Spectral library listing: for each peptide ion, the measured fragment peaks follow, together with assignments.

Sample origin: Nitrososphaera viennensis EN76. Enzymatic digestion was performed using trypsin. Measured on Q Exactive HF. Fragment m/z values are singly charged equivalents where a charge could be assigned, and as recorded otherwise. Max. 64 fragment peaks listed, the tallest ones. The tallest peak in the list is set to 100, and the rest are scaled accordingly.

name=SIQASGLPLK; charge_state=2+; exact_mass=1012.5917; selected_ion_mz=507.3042
#	Peak m/z	INTENSITY	ion
1	72.081	12
2	73.047	4
3	74.060	4
4	84.045	11	imm Q-NH3
5	84.081	9	imm K-NH3
6	86.097	48	imm L/I
7	87.055	4
8	91.058	13
9	101.071	26	imm Q
10	120.081	16
11	129.102	14	y1-H2O
12	130.086	7	y1-NH3
13	136.075	12
14	147.113	24	y1
15	157.133	4
16	158.964	10
17	167.055	12
18	168.054	4
19	169.052	9
20	173.128	100	a2
21	175.119	8
22	183.149	5	internal LP-CO
23	185.128	5
24	185.164	5
25	200.103	4	internal QA
26	201.123	25	b2
27	210.183	5
28	211.144	4	internal LP
29	213.159	4
30	231.112	8
31	249.123	6
32	260.196	22	y2
33	299.061	6
34	300.063	7
35	301.057	28
36	303.055	10
37	327.129	5
38	329.181	9	b3
39	344.154	4	internal QASG
40	344.196	6
41	357.249	71	y3
42	361.243	6
43	374.852	42
44	392.862	39
45	410.871	5
46	417.033	6
47	418.993	16
48	419.031	8
49	420.992	28
50	428.879	4
51	439.228	4
52	460.236	4
53	468.839	5
54	527.355	6	y5
55	614.386	21	y6
56	685.424	33	y7
57	716.403	5
58	795.471	41	y8-H2O
59	796.454	21	y8-NH3
60	813.482	26	y8
61	829.489	4
62	939.658	6
63	1012.445	4
64	1014.404	12
Estimated probability: 99%

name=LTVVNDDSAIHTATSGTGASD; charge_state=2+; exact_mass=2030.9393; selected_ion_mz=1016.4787
#	Peak m/z	INTENSITY	ion
1	153.066	2
2	156.066	6
3	157.061	8
4	159.076	4
5	168.066	12
6	171.149	4
7	173.129	3
8	181.061	6
9	183.077	3
10	187.144	6	a2
11	193.061	3
12	194.045	9
13	197.129	15	b2-H2O
14	198.087	7
15	199.144	4
16	201.123	4
17	210.068	7
18	211.071	36
19	215.139	15	b2
20	221.077	12	y2
21	228.098	3
22	229.082	21
23	270.108	6
24	287.134	3	internal GTGA
25	288.119	100
26	296.197	48	b3-H2O
27	300.192	3	internal TVV
28	314.207	11	b3
29	329.145	3	internal VND
30	331.124	4	y4-H2O
31	356.158	3
32	385.281	5	a4
33	413.275	4	b4
34	450.183	3	y5
35	507.204	3	y6
36	594.237	3	y7
37	705.356	4
38	706.358	8
39	784.358	3
40	792.392	3
41	824.449	5
42	854.368	3
43	925.397	3
44	1000.399	6
45	1004.428	14	y11
46	1117.514	4	y12
47	1165.577	7	b11
48	1169.517	11
49	1257.568	2	y14-H2O
50	1266.631	3	b12
51	1275.577	6	y14
52	1337.666	4	b13
53	1390.607	10	y15
54	1393.639	19
55	1477.680	3
56	1505.627	9	y16
57	1601.662	4	y17-H2O
58	1602.653	7	y17-NH3
59	1619.682	33	y17
60	1637.741	3
61	1638.762	11
62	1640.748	4
63	1718.725	4
64	1719.755	7
Estimated probability: 99%

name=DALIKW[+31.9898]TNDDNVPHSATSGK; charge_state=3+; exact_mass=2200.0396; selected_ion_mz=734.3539
#	Peak m/z	INTENSITY	ion
1	158.964	3
2	159.076	5	a2
3	186.124	2	y2-H2O
4	187.071	12	b2
5	199.181	1	internal LI-CO
6	204.134	3	y2
7	210.043	2
8	227.175	1	internal LI
9	230.077	2	internal ND
10	235.119	6	internal PH
11	242.186	3	internal IK
12	255.134	3
13	272.160	3	a3
14	291.166	3	y3
15	300.155	34	b3
16	345.104	1	internal NDD
17	347.171	3	internal KW[+31.9898]
18	349.167	2
19	392.213	3	y4
20	413.239	6	b4
21	460.256	2	internal IKW[+31.9898]
22	463.250	4	y5
23	476.226	2
24	493.251	2
25	550.283	14	y6
26	560.194	2
27	656.299	2
28	659.266	1
29	687.341	14	y7
30	691.316	4
31	702.860	2
32	717.349	2
33	741.389	2	b6-H2O
34	759.404	8	b6
35	766.383	11	y8-H2O
36	778.265	1
37	784.395	100	y8
38	792.316	3
39	822.350	2	y15-NH3 2+
40	883.463	5	y9
41	889.334	1
42	906.357	4
43	942.949	1
44	997.502	4	y10
45	1005.426	2
46	1019.445	1
47	1089.523	2	b9
48	1112.532	1	y11
49	1204.546	4	b10
50	1227.559	2	y12
51	1289.441	2
52	1301.566	2	b11-NH3
53	1318.591	6	b11
54	1341.598	2	y13
55	1417.654	5	b12
56	1423.654	3
57	1442.647	13	y14
58	1480.627	2
59	1660.720	5	y15
60	1770.793	3	y16-H2O
61	1788.813	13	y16
62	1901.886	3	y17
63	2183.019	5
64	2201.052	18	precursor
Estimated probability: 90%